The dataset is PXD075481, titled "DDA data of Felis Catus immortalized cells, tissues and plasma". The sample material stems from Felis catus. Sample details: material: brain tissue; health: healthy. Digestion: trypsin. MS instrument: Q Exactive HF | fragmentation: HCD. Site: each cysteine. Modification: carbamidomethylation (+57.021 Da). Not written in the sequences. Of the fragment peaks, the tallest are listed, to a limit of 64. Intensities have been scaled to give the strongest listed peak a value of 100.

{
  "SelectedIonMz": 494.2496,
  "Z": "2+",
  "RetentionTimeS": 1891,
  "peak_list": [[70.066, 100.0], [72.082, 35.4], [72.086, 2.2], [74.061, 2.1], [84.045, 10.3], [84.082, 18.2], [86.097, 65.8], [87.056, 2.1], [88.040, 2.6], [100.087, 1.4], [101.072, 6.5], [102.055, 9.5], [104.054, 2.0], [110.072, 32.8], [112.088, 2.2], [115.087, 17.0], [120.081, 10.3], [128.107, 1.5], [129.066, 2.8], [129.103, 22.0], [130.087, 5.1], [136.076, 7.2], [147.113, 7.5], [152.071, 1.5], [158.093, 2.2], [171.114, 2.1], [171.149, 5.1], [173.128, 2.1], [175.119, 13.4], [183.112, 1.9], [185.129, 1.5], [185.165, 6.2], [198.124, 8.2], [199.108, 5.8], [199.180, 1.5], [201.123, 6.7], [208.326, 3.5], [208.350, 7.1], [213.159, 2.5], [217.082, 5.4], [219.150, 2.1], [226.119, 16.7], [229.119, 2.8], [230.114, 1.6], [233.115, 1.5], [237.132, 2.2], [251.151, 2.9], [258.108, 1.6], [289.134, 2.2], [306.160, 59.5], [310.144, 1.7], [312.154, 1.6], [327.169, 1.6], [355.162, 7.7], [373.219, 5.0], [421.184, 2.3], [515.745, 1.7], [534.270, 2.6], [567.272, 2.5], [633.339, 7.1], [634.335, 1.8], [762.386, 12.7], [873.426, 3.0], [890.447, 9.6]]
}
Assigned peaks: 175.119 y1 +R, 306.160 y2 +M, 421.184 y3 +D, 534.270 y4 +L, 633.339 y5 +V, 762.386 y6 +E, 890.447 y7 +Q, 226.119 b2 +PQ, 355.162 b3 +E, 158.093 y1-17, 289.134 y2-17, 873.426 y7-17, 198.124 a2, 327.169 a3, 185.165 int(VL-28), 201.123 int(EV-28), 213.159 int(VL), 229.119 int(EV), 230.114 int(QE-28), 258.108 int(QE), 70.066 imm. P, 72.082 imm. V, 84.045 imm. E-18, 86.097 imm. L/I, 88.040 imm. D, 101.072 imm. Q, 102.055 imm. E, 104.054 imm. M, 112.088 imm. R-17
Leading candidate: PQEVLDMR (high)
Modified residues: none; Formula: C41H70N12O14S; Theoretical neutral mass: 986.4855 Da; Error: -0.9 ppm; Bonds covered: 7 of 7; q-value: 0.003; From protein: Class II aldolase/adducin N-terminal domain-containing protein (ADD2, A0ABI7XLT3); Location: 495-502; Measured neutral mass: 986.485 Da; Order not shown by the fragments: none